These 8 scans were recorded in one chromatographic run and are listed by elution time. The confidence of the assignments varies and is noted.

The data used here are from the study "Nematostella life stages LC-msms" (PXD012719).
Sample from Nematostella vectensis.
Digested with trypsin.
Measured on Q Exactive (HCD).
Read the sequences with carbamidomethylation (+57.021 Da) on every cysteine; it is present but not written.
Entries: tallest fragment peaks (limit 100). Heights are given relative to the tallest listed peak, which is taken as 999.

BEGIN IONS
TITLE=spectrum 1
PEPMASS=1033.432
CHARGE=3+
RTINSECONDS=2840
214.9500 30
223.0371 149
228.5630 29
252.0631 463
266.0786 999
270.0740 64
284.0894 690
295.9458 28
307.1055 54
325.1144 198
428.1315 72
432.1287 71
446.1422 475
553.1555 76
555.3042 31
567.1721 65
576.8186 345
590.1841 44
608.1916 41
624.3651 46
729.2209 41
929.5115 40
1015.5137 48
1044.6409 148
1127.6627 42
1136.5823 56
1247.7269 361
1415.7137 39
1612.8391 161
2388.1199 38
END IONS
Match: not identified

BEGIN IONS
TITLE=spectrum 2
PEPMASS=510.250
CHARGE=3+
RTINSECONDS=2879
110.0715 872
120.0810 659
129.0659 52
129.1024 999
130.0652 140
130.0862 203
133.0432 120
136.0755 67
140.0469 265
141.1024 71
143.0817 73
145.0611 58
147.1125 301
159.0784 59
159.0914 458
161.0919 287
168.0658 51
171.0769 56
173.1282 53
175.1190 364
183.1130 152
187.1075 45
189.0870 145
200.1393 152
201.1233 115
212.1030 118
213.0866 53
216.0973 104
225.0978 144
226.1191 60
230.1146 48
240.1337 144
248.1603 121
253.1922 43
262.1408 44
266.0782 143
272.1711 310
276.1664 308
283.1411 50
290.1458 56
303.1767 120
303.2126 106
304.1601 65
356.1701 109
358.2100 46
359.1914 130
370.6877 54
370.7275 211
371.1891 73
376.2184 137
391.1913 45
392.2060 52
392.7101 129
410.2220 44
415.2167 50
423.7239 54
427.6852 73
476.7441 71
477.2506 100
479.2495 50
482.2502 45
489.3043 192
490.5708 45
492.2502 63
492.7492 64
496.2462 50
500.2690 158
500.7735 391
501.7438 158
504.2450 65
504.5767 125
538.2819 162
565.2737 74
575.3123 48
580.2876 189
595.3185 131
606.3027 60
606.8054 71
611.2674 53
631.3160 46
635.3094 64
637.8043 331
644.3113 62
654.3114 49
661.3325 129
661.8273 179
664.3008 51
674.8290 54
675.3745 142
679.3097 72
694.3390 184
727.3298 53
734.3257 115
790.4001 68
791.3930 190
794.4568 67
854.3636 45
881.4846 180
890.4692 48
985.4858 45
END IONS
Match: HKTENEDWIQTK
Reliability: highly likely
Close rivals: none close
Modifications: none | Elemental formula: C66H101N19O23 | Calculated mass: 1527.7318 Da | From protein: Uncharacterized protein (NEMVEDRAFT_v1g238906, A7RKB8)
Marked peaks: 129.10 [y1-H2O], 110.07 [imm(H)], 159.09 [imm(W)], 147.11 [y1], 130.09 [y1-NH3], 489.30 [y4], 675.37 [y5], 376.22 [y3], 359.19 [y3-NH3], 504.58 [precursor-NH3(3+)], 248.16 [y2], 427.69 [b7(2+)], 790.40 [y6], 504.25 [precursor-H2O(3+)], 496.25 [b4], 358.21 [y3-H2O], 854.36 [b7]

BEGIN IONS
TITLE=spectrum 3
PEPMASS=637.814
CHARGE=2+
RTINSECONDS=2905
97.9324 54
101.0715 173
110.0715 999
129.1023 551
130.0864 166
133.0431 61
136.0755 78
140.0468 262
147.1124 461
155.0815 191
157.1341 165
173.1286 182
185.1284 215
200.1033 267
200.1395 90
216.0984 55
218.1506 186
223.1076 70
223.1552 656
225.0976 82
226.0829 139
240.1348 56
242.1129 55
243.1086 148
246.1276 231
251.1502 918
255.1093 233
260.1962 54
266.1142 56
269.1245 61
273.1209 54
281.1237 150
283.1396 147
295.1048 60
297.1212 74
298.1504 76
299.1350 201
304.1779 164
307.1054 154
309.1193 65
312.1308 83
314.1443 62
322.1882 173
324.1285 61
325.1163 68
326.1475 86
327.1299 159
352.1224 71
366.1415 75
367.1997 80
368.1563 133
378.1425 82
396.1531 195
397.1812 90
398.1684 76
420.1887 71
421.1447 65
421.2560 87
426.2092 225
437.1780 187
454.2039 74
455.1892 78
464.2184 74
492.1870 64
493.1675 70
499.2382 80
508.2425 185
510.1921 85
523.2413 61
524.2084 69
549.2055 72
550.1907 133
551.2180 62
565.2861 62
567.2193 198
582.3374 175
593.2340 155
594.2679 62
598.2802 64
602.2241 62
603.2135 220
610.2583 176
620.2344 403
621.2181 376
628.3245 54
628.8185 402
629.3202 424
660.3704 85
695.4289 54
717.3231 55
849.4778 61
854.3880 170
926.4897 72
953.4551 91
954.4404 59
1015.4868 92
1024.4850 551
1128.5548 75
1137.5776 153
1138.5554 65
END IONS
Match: HLACTEGLAFR
Reliability: less likely
Close rivals: none close
Marked peaks: 110.07 [imm(H)], 251.15 [b2], 223.16 [a2], 1024.49 [y9], 629.32 [precursor-H2O(2+) iso1], 628.82 [precursor-H2O(2+)], 322.19 [b3], 304.18 [b3-H2O], 1137.58 [y10], 953.46 [b9], 133.04 [imm(C(cam))]

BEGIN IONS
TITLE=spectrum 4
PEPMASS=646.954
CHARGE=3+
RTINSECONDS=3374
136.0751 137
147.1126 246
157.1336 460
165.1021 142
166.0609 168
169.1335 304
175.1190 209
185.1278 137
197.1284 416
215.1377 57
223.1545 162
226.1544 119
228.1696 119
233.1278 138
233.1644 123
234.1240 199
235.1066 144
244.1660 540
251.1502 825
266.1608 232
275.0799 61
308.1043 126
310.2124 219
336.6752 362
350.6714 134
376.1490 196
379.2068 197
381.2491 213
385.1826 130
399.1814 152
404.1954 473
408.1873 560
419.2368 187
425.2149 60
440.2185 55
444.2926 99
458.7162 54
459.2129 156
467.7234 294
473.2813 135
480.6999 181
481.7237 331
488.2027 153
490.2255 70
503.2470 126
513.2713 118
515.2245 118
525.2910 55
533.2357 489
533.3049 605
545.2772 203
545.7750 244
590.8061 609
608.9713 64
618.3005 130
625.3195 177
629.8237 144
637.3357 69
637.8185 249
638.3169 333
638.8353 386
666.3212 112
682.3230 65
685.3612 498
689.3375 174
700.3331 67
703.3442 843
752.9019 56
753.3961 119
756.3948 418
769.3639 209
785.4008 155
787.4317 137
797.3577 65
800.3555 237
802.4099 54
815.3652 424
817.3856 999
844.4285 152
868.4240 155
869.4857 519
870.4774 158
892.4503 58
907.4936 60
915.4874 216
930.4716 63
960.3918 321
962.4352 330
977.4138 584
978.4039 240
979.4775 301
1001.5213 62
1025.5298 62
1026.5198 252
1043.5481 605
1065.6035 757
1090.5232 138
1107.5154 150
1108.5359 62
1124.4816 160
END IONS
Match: no peptide assigned

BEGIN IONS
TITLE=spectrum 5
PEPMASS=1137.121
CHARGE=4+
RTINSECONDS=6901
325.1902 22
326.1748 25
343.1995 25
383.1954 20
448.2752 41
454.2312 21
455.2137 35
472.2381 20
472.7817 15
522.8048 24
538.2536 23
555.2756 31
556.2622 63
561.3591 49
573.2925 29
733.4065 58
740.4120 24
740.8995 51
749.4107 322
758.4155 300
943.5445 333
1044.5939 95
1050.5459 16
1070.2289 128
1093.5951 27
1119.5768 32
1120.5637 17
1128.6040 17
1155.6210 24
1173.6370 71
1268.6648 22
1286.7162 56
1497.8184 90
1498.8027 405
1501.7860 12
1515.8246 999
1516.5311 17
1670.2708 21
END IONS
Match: unknown

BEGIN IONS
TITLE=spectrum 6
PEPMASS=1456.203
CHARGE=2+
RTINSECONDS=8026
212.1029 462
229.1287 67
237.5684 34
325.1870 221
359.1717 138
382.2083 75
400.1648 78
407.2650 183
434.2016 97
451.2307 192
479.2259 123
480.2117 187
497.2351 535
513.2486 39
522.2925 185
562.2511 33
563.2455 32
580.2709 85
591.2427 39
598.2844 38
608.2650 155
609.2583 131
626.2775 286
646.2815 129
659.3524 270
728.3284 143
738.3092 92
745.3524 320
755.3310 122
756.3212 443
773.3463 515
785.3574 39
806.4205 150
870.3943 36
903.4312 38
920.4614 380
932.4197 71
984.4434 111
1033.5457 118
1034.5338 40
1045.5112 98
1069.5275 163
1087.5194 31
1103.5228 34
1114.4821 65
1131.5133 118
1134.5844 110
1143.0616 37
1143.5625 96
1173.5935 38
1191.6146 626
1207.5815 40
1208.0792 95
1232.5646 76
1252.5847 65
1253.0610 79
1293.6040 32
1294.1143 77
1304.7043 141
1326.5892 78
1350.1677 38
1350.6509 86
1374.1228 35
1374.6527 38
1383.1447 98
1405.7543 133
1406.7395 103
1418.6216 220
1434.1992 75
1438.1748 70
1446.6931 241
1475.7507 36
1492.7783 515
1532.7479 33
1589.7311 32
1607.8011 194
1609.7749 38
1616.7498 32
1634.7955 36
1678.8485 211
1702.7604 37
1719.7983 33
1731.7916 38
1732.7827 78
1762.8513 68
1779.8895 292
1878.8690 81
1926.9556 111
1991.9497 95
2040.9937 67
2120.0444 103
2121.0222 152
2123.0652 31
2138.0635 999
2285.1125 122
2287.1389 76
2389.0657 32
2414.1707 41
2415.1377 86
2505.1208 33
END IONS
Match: not identified

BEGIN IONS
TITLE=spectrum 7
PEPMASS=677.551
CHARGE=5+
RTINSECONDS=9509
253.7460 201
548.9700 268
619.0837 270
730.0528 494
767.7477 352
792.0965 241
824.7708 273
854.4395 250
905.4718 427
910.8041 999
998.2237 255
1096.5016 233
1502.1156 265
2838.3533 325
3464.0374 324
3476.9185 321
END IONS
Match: unidentified

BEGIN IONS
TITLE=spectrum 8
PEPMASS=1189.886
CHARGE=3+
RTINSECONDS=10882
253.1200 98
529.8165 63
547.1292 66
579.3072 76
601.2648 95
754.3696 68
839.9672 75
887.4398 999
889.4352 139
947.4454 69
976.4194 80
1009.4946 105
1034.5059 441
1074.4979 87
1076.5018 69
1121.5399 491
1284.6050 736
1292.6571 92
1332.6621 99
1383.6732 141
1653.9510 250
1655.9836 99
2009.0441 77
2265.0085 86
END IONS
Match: unknown